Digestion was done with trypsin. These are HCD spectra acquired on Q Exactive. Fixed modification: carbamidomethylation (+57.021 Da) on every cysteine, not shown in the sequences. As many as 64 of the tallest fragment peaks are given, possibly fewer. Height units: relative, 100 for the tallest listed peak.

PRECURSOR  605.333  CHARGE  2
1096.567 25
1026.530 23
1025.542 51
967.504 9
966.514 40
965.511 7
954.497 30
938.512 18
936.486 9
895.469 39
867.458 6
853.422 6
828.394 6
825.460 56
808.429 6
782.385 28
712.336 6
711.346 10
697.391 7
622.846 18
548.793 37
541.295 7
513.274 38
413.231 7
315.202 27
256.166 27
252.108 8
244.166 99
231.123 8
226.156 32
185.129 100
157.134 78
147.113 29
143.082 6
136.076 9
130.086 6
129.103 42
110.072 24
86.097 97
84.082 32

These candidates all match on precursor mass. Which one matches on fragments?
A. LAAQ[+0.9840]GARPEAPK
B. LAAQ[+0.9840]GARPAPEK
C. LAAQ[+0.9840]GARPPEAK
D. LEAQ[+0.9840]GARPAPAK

LAAQ[+0.9840]GARPEAPK, choice A.

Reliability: firm, 99%
Assigned peaks:
ion	m/z
b2	185.13
y2	244.17
immonium L/I	86.10
a2	157.13
y8	825.46
y10	1025.54
y1-H2O	129.10
b10	966.51
b9	895.47
b6	513.27
y11++	548.79
immonium K-NH3	84.08
y2-H2O	226.16
y9	954.50
y1	147.11
y3	315.20
b3	256.17
y11	1096.57
a10	938.51
y9-H2O	936.49
y6	697.39
y5	541.30
y8++	413.23
y1-NH3	130.09
y8-NH3	808.43
internal AA	143.08